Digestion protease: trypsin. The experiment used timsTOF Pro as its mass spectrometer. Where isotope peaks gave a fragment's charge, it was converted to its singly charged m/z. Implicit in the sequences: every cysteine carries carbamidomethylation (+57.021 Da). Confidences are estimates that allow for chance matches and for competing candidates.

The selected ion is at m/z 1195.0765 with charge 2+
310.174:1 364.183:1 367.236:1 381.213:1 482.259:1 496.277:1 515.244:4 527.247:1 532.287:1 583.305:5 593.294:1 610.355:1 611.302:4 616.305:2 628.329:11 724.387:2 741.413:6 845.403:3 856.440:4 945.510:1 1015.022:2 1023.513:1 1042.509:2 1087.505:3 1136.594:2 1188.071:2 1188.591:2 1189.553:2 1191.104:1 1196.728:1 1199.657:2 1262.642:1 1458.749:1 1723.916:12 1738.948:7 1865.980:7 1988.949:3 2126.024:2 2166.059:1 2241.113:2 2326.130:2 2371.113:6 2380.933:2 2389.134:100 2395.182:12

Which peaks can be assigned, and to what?
310.174 is y2 +YK, 381.213 is y3 +A, 482.259 is y4 +T, 583.305 is y5 +T, 845.403 is y7 +DF, 1087.505 is y9 +NQ, 1988.949 is y16, 515.244 is b5, 628.329 is b6 +I, 741.413 is b7 +L, 856.440 is b8 +D, 1042.509 is b9 +W, 1189.553 is b10 +M[Oxidation], 364.183 is y3-NH3, 611.302 is b6-NH3, 724.387 is b7-NH3, 2389.134 is p

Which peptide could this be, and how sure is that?
TDIANILDWM[Oxidation]LNQDFTTAYK
ID confidence: high

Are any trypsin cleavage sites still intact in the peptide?
Count: 0.

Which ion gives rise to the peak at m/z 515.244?
The peak at m/z 515.244 is the ion b5, which here means the first 5 residues (TDIAN), charge 1+.

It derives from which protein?
Replication factor C subunit 5 (Rfc5, Q9D0F6), residues 244 to 263.